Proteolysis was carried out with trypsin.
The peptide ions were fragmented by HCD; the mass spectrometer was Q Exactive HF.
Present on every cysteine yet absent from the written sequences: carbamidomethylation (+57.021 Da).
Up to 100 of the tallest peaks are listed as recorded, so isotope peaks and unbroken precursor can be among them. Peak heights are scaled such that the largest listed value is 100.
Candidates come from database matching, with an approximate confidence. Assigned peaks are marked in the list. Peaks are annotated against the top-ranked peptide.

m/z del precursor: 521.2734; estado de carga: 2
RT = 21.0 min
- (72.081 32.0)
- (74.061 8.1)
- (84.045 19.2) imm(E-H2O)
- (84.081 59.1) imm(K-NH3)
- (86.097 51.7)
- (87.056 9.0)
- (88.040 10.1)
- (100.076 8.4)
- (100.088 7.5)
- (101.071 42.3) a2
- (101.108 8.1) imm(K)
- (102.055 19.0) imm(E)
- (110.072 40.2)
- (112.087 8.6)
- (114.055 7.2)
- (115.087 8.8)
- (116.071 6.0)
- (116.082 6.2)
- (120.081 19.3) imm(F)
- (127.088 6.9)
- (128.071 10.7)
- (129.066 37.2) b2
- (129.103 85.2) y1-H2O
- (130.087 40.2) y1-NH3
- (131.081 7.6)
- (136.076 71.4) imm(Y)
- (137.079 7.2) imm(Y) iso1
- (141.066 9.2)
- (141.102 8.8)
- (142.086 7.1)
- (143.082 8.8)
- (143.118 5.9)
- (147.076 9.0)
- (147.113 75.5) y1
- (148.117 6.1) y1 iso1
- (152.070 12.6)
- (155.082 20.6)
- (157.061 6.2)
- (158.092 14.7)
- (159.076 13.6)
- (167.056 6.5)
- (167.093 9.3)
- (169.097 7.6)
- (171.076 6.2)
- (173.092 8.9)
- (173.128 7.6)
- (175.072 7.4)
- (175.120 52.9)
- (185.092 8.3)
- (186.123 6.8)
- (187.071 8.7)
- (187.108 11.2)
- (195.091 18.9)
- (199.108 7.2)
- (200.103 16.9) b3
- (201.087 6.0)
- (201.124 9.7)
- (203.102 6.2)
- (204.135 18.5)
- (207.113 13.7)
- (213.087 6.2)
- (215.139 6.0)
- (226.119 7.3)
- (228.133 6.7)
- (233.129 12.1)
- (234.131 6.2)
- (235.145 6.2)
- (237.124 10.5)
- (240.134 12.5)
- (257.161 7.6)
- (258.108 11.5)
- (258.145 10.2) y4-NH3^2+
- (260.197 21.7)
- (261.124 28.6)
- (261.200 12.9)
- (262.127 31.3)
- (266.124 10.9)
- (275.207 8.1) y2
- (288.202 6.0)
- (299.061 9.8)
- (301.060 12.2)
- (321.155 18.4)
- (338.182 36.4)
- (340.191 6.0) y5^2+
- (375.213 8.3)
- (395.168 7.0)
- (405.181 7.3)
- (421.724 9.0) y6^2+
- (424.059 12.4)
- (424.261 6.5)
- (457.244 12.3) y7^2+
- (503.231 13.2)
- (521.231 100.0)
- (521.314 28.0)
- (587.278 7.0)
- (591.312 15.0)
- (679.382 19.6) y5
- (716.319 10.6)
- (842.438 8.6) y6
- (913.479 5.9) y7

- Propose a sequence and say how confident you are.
  GAAYFEQKK
Est. probability: 0.98

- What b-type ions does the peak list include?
  b2 and b3.

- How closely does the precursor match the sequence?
  Calculated m/z 521.2718 implies an error of +3.0 ppm.

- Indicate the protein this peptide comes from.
  Large ribosomal subunit protein uL13 (rpl-13A, Q27389, Caenorhabditis elegans), residues 164 to 172.

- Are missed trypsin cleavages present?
  The missed-cleavage count is 1, with no cut after K8.